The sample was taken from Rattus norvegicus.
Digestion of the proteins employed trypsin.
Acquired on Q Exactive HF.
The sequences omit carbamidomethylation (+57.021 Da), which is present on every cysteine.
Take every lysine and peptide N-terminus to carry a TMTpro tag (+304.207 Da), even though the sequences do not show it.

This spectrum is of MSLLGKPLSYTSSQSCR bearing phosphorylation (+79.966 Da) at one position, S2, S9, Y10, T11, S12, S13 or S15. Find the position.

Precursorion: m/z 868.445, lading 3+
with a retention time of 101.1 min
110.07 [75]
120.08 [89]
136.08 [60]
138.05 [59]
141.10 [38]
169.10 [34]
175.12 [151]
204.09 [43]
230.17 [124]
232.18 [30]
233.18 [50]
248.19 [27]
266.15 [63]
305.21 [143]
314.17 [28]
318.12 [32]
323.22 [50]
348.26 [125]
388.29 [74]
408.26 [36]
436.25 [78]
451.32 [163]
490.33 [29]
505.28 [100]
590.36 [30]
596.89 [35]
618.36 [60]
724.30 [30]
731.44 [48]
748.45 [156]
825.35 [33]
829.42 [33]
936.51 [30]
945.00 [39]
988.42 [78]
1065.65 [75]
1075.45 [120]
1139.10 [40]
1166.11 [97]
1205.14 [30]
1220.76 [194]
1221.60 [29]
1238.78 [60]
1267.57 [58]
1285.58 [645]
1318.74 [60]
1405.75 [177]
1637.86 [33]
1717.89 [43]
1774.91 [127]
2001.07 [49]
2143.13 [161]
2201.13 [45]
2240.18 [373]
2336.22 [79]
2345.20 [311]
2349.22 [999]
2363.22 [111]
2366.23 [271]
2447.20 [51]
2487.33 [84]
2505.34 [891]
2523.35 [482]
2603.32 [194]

S2, not S9, is consistent with y9 at 1075.45, y11 at 1285.58 and y13 at 1774.91. Judged by y9 at 1075.45, y11 at 1285.58 and y13 at 1774.91, the fit is to S2 and not to Y10. With the modification on S2 there is a fit to y9 at 1075.45, y11 at 1285.58 and y13 at 1774.91; with it on T11 there is not. The site of modification is S2; the peptide is MS[+79.9663]LLGKPLSYTSSQSCR.

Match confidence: secure
Peaks accounted for: Y immonium at 136.08, y1 at 175.12, whole tag at 305.21, y2-NH3 at 318.12, a1 at 408.26, b1 at 436.25, b2-H3PO4 at 505.28, b3-H3PO4 at 618.36, y6 at 724.30, b4-H3PO4 at 731.44, y7 at 825.35, b4 at 829.42, y8 at 988.42, y9 at 1075.45, b6-H3PO4 at 1220.76, y11-H2O at 1267.57, y11 at 1285.58, b6 at 1318.74, y12 at 1717.89, y13 at 1774.91, y15 at 2001.07, precursor at 2603.32